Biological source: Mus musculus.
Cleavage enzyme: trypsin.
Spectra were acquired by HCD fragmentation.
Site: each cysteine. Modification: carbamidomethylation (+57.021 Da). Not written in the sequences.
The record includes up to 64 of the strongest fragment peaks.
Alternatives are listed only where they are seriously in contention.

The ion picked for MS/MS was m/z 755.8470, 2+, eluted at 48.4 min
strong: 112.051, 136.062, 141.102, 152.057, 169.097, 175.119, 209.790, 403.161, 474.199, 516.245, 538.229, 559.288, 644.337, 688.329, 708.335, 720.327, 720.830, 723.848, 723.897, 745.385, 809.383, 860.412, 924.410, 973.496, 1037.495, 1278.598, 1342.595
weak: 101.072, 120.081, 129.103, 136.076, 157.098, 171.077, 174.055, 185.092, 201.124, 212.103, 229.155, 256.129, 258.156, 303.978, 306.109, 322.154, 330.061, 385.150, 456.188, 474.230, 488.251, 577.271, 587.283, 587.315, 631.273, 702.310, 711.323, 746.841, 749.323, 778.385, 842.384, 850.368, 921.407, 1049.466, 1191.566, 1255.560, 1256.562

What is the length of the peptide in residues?
13 residues in total.

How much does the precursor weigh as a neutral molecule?
From (m/z − 1.00728) × 2 we get 1509.679 Da.

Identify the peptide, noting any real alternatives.
- APSW(+31.99)IDTGLSEM(+15.99)R - strong, 90%

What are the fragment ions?
mz,ion
141.10,a2
169.10,b2
175.12,y1
256.13,b3
258.16,y2-CH4SO
322.15,y2
385.15,internal PSW(+31.99)-H2O
403.16,internal PSW(+31.99)
456.19,b4-H2O
474.20,b4
474.23,y4-CH4SO
516.25,internal PSW(+31.99)I
538.23,y4
559.29,a5
587.28,b5
587.32,y5-CH4SO
631.27,internal PSW(+31.99)ID
644.34,y6-CH4SO
688.33,y12-CH4SO++
702.31,b6
708.34,y6
711.32,y12-H2O++
720.33,y12++
720.83,y12++ iso1
723.85,parent-CH4SO++
745.39,y7-CH4SO
746.84,parent-H2O++
809.38,y7
860.41,y8-CH4SO
924.41,y8
973.50,y9-CH4SO
1037.50,y9
1191.57,y10-CH4SO
1255.56,y10
1256.56,y10 iso1
1278.60,y11-CH4SO
1342.60,y11